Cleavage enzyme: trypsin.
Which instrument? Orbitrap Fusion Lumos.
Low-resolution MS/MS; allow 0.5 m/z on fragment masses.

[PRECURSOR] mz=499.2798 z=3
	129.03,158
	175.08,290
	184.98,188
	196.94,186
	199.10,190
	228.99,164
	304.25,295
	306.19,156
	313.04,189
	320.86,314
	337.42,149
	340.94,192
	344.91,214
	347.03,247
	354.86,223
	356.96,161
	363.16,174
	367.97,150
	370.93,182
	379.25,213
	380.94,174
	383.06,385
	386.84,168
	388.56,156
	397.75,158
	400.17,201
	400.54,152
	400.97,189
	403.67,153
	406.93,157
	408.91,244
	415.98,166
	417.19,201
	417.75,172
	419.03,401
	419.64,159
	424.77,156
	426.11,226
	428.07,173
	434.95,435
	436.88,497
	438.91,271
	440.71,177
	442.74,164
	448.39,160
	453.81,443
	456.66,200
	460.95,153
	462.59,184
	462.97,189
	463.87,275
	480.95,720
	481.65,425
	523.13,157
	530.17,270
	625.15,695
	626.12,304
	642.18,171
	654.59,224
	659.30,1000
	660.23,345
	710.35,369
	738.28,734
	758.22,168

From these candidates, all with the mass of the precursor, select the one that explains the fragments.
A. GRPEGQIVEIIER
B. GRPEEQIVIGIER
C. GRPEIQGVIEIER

A
The matched b and y ions number 13 for A, 7 for B and 11 for C.

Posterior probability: 0.99
Assignments: {"y1": 175.08, "y2 or b6-18^2+": 304.25, "b6^2+": 313.04, "y3-17": 400.17, "y3": 417.19, "b8^2+": 419.03, "y4": 530.17, "b6": 625.15, "b6 iso1": 626.12, "y11^2+ or y5-17": 642.18, "y5": 659.30, "y5 iso1": 660.23, "b7": 738.28, "y6": 758.22}